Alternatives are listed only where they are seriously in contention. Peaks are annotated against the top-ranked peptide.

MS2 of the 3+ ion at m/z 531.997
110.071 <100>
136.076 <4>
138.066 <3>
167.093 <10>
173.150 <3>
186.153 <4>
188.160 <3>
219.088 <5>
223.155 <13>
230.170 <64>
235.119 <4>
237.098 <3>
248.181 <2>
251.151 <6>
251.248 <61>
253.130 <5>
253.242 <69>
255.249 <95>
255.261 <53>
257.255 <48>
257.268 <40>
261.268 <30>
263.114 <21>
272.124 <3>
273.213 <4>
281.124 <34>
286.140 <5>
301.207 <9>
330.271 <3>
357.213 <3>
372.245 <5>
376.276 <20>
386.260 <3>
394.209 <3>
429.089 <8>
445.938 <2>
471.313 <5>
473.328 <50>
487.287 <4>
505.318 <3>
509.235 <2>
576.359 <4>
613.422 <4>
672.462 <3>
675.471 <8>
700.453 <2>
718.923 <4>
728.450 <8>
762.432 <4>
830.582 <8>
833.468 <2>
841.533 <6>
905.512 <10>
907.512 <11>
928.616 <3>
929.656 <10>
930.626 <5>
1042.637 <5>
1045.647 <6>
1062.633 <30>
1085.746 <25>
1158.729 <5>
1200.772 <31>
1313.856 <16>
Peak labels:
376.276,y1
473.328,y2
830.582,y3
929.656,y4
1085.746,y6
1200.772,y7
1313.856,y8
281.124,b2
394.209,b3
509.235,b4
263.114,b2-H2O
253.130,a2
272.124,int(DGV)
286.140,int(LDG)
613.422,int(GVVK(tmt))
110.071,immonium H
230.170,intact tag
Candidate peptides:
1. (ac)-THLDGVVK(tmt)PK(tmt) - 99%
Calculated mass: 1592.9656 Da
Explained intensity: 39%
Bonds covered: 7 of 9
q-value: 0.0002
Protein's organism: Cyprinodon variegatus
Measured neutral mass: 1592.969 Da
Order taken from the database: T1-H2, G5-V6

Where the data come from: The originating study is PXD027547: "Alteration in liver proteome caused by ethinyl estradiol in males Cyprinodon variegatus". The biological source of the sample is Cyprinodon variegatus. Experimental condition: run type: fraction series; material: liver; sex: male; TMT mix: 5 ethinyl estradiol 100 ng/L pools and 5 solvent control (DMSO) pools; time: 7 days exposure. Cleavage enzyme: trypsin. Instrument for these spectra: LTQ Orbitrap Elite.